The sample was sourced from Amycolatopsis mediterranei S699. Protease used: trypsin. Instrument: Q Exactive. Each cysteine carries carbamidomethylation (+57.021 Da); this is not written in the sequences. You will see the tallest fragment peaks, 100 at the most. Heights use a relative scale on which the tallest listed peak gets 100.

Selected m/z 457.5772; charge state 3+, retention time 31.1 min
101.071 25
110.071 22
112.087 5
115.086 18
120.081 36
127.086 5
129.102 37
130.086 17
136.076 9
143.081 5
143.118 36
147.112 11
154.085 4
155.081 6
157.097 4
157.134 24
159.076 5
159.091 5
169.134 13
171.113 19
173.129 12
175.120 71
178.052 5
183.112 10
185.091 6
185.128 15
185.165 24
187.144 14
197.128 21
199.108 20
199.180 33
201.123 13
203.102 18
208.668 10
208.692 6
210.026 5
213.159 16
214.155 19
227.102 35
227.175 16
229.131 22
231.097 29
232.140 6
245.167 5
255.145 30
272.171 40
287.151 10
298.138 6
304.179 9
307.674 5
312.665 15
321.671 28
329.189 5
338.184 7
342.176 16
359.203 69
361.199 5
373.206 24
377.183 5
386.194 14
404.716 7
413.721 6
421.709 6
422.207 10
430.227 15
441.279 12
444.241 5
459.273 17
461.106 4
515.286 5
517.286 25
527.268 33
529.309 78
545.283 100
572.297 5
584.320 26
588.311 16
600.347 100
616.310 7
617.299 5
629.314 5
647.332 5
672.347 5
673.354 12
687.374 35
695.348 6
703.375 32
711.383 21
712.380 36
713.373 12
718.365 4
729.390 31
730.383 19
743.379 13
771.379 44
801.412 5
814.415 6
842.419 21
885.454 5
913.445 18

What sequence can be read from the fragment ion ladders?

Neutral precursor mass: 1369.710 Da, from m/z 457.5772 at charge 3+.

y series read C-terminus first; origin at water plus a proton (19.018):
y1 175.120: +156.102 = R
y2 272.171: +97.051 = P
y3 359.203: +87.032 = S
y5 529.309: +170.106 = a gap consistent with A + V, or G + L/I
y6 600.347: +71.038 = A
y7 729.390: +129.043 = E
Remainder from the last y ion to MH+: 641.33 = an unread stretch

The b ions, taken from the N-terminus, build up from a proton (1.007):
b2 304.179: +303.172 = a gap consistent with F + R
b3 361.199: +57.020 = G
b5 545.283: +184.084 = a gap consistent with P + S
b7 771.379: +226.096 = a gap consistent with E + P
b8 842.419: +71.040 = A
b9 913.445: +71.026 = A

From b 545.283, y 729.390 and the neutral mass: 97.05 = P
From b 913.445, y 359.203 and the neutral mass: 99.08 = V

Result: [303.172 Da]G[184.084 Da]PEAAVSPR, incomplete where a mass is shown.

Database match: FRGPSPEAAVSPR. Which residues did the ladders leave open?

Gap 303.172 -> FR (303.170)
Gap 184.084 -> PS (184.085)
The whole peptide comes to 1369.710 Da, against 1369.710 measured.

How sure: 0.99
Fragment assignments:
* 175.120 = y1
* 272.171 = y2
* 359.203 = y3
* 529.309 = y5
* 600.347 = y6
* 729.390 = y7
* 413.721 = y8²⁺
* 304.179 = b2
* 361.199 = b3
* 545.283 = b5
* 321.671 = b6²⁺
* 771.379 = b7
* 386.194 = b7²⁺
* 842.419 = b8
* 421.709 = b8²⁺
* 913.445 = b9
* 255.145 = y2-NH3
* 342.176 = y3-NH3
* 711.383 = y7-H2O
* 404.716 = y8-H2O²⁺
* 287.151 = b2-NH3
* 527.268 = b5-H2O
* 312.665 = b6-H2O²⁺
* 377.183 = b7-H2O²⁺
* 517.286 = a5
* 743.379 = a7
* 885.454 = a9
* 115.086 = int(AA-CO)
* 127.086 = int(GP-CO)
* 143.081 = int(AA)
* 143.118 = int(AV-CO)
* 155.081 = int(GP)
* 157.097 = int(PS-CO)
* 171.113 = int(AV)
* 185.091 = int(PS)
* 199.108 = int(PE-CO)
* 227.102 = int(PE)
* 298.138 = int(PEA)
* 112.087 = immonium R-NH3
* 120.081 = immonium F